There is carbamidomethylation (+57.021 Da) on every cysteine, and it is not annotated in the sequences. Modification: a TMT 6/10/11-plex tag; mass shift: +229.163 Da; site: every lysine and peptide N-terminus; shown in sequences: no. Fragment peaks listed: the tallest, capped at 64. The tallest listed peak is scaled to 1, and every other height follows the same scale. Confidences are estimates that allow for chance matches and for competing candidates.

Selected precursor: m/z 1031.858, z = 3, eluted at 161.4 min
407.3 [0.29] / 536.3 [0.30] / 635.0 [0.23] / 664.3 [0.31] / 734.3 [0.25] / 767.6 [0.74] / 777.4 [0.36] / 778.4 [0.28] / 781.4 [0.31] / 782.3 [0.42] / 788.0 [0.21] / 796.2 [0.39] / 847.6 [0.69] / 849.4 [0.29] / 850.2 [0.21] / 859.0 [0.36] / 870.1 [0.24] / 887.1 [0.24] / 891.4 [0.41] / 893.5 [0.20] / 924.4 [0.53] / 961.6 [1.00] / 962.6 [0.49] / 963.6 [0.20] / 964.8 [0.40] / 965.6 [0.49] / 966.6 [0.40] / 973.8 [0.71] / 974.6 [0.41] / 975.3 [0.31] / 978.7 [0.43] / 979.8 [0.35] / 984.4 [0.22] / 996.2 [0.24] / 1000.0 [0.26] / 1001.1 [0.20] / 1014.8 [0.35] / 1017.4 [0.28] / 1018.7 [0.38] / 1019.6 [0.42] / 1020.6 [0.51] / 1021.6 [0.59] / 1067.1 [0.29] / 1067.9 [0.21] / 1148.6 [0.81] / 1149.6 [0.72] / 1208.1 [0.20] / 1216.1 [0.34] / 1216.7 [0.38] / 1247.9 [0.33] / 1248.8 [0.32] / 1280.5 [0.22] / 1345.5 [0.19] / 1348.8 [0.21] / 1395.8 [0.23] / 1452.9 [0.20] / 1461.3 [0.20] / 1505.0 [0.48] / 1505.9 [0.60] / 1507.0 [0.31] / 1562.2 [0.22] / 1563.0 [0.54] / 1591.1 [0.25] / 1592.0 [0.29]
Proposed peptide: IMLFINGPCTQGPGMVLGSNLQETMR (0.99)
Monoisotopic mass: 3092.5482 Da; Matched intensity: 37%; Backbone bonds with an ion: 10 of 25; Taxon: Paratrimastix pyriformis; Order not fixed by the main ion series: I1-I5, P8-M15, L17-S19, T24-R26
Matched peaks:
y3	407.3
y4	536.3
y5	664.3
y6	777.4
y7	891.4
y10	1148.6
y11	1247.9
y20²⁺	1067.1
b5	847.6
b6	961.6
b7	1018.7
b15²⁺	924.4
b16²⁺	973.8
b21²⁺	1216.1
b14-H2O²⁺	849.4
a10	1348.8
b6 13C	962.6
y10 13C	1149.6
y11 13C	1248.8

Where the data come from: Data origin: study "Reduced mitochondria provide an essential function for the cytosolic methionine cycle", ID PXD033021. Organism(s): Paratrimastix pyriformis. Sample conditions: material: cells; tmt channels: differential centrifugation subcellular fractions (LOPIT). The protease used was trypsin. The mass spectrometer used was Orbitrap Fusion, with CID as the fragmentation method. Fragment m/z values are accurate only to about 0.5.